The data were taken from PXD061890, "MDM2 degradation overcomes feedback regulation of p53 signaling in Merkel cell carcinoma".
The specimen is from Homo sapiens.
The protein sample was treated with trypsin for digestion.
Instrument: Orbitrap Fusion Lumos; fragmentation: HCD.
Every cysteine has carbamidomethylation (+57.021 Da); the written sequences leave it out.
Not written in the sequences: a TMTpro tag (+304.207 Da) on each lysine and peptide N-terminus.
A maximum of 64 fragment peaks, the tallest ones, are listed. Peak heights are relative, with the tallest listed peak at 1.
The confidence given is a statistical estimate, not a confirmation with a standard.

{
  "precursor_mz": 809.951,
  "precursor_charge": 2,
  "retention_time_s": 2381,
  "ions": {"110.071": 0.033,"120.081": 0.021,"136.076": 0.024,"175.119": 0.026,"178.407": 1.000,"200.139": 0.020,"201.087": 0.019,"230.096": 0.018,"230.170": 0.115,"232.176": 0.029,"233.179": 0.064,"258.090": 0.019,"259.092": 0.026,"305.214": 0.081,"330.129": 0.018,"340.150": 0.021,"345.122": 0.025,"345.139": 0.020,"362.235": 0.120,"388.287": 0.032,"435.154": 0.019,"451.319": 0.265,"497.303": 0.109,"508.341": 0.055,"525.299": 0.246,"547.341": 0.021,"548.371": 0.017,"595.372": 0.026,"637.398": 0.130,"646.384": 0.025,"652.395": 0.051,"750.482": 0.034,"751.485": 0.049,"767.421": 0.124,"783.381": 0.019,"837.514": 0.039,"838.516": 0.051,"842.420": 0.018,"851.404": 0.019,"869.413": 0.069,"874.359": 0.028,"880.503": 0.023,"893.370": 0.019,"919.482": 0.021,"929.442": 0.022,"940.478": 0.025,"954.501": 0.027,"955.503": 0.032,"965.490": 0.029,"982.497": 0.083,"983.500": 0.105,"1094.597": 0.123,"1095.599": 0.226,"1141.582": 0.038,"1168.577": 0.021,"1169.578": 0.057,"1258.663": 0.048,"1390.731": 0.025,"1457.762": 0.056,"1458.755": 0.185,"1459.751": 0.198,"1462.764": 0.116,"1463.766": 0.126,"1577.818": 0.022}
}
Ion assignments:
451.319 → y1
525.299 → b2
637.398 → y2
1094.597 → y6
362.235 → b1
497.303 → a2
982.497 → b6
305.214 → cleaved tag
869.413 → b5
837.514 → y4
750.482 → y3
955.503 → a6 13C
954.501 → a6
345.122 → int(PCS)
136.076 → immonium Y
1168.577 → b7
851.404 → b5-H2O
Likeliest peptide: GYPCSLWK (0.99)
Calculated mass: 1617.8834 Da | Explained intensity: 30% | Bonds covered: 6 of 7 | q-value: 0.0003 | From protein: Sulfhydryl oxidase 2 (QSOX2, Q6ZRP7) | Species: Homo sapiens | Order not shown by the fragments: P3-C4